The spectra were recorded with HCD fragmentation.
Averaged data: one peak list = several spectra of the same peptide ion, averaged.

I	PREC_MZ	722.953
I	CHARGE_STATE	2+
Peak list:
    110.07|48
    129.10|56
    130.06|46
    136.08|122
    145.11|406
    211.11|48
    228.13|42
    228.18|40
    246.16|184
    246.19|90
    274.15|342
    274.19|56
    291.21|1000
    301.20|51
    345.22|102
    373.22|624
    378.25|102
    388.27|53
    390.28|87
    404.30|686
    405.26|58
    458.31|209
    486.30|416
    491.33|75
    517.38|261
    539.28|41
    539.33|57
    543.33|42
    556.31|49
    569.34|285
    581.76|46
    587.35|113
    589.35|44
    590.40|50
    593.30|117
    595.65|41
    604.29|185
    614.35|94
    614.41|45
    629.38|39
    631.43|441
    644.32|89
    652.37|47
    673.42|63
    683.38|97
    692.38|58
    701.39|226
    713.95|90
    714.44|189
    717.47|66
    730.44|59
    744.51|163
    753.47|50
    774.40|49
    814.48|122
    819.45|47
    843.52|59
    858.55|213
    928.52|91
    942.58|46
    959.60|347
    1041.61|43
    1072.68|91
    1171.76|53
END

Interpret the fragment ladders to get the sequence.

From precursor m/z 722.953 and charge 2+, the neutral mass comes to 1443.891 Da.

In the y series, reading runs from the C-terminus and begins at water plus a proton (19.018):
y1 291.21: +272.19 = K(+144.10)
y2 404.30: +113.09 = L/I
y3 517.38: +113.08 = L/I
y4 631.43: +114.05 = N
y5 744.51: +113.08 = L/I
y6 858.55: +114.04 = N
y7 959.60: +101.05 = T
y8 1072.68: +113.08 = L/I
y9 1171.76: +99.08 = V
MH+ minus the last y ion: 273.14 = E with the terminal +144.10

From the N-terminus, the b series, with one proton (1.007) as its origin:
b1 274.15: +273.14 = E with the terminal +144.10
b2 373.22: +99.07 = V
b3 486.30: +113.08 = L/I
b4 587.35: +101.05 = T
b5 701.39: +114.04 = N
b6 814.48: +113.09 = L/I
b7 928.52: +114.04 = N
b8 1041.61: +113.09 = L/I
MH+ minus water minus the last b ion: 385.28 = a gap that could be K(+144.10) + L/I

The peptide assignment is [iTRAQ4plex]-EVITNLNLLK[iTRAQ4plex], for which the calculated mass is 1443.890 Da. Telling L from I takes more than these masses.

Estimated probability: 99%
Fragment annotation: y1 (291.21); y2 (404.30); y3 (517.38); y4 (631.43); y5 (744.51); y6 (858.55); y7 (959.60); y8 (1072.68); y9 (1171.76); b1 (274.15); b2 (373.22); b3 (486.30); b4 (587.35); b5 (701.39); b6 (814.48); b7 (928.52); b8 (1041.61); y1-NH3 (274.19); y7-NH3 (942.58); b4-H2O (569.34); b5-H2O (683.38); a1 (246.16); a2 (345.22); a3 (458.31); p-H2O++ (713.95); p-NH3++ (714.44); internal NL (228.13); cleaved tag (145.11)